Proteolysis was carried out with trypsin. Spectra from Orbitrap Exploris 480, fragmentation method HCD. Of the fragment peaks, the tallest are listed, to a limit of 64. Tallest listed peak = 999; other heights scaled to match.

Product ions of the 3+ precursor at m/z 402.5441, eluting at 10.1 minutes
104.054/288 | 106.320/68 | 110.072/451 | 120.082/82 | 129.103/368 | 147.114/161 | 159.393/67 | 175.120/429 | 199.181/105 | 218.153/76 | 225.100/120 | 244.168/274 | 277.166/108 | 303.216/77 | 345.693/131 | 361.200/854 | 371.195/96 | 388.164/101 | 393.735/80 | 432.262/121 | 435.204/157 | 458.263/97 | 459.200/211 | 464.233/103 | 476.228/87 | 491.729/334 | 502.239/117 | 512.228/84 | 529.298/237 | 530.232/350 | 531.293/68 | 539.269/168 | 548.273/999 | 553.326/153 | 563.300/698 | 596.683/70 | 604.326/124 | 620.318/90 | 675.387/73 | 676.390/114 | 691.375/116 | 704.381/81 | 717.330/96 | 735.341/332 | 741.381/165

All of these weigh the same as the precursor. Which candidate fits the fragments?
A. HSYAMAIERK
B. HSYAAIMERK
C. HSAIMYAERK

B
Tally of matched b and y ions: 6 for A, 9 for B and 4 for C.

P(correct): 0.99
Fragment ions:
104.054,immonium M
110.072,immonium H
129.103,y1-18
147.114,y1
225.100,b2
303.216,y2
388.164,b3
432.262,y3
459.200,b4
512.228,b5-18
530.232,b5
563.300,y4
676.390,y5